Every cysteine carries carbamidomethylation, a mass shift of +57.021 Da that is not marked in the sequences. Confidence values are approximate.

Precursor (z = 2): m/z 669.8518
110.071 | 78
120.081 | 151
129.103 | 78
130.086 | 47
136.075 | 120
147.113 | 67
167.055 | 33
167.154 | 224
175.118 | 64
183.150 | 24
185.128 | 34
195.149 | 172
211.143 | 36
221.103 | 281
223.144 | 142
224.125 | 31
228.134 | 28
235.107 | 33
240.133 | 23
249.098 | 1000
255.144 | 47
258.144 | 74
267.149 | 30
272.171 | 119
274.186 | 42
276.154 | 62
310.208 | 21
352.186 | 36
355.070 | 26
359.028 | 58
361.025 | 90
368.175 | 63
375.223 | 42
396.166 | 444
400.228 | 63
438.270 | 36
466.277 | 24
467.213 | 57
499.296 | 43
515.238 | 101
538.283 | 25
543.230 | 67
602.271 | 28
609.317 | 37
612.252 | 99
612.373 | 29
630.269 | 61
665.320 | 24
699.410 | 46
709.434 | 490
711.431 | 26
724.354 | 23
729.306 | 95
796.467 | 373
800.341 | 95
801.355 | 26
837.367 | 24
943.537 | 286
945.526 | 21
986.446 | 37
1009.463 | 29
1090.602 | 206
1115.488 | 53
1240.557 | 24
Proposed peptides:
1. [Gln->pyro-Glu]-QHFFSPLVQPR (prob. 99%)
Elemental formula: C64H91N17O15 | Calculated mass: 1337.6881 Da | Mass error: +0.7 ppm | Share of listed intensity explained: 67% | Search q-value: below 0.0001 | Neutral mass: 1337.689 Da | Order not fixed by the main ion series: Q1-H2
Identified fragments:
immonium H: 110.071
immonium F: 120.081
y1: 175.118
internal-PL-CO: 183.150
internal-PL: 211.143
a2: 221.103
internal-VQ: 228.134
internal-FS: 235.107
b2: 249.098
y2-NH3: 255.144
y2: 272.171
a3: 368.175
b3: 396.166
y3: 400.228
internal-PLVQ: 438.270
y4: 499.296
a4: 515.238
b4: 543.230
a5: 602.271
b5-H2O: 612.252
y5: 612.373
b5: 630.269
y6: 709.434
y7: 796.467
y8: 943.537
y9: 1090.602

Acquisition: Digestion was done with trypsin. The fragmentation method was HCD, and the measurements were made on Q Exactive.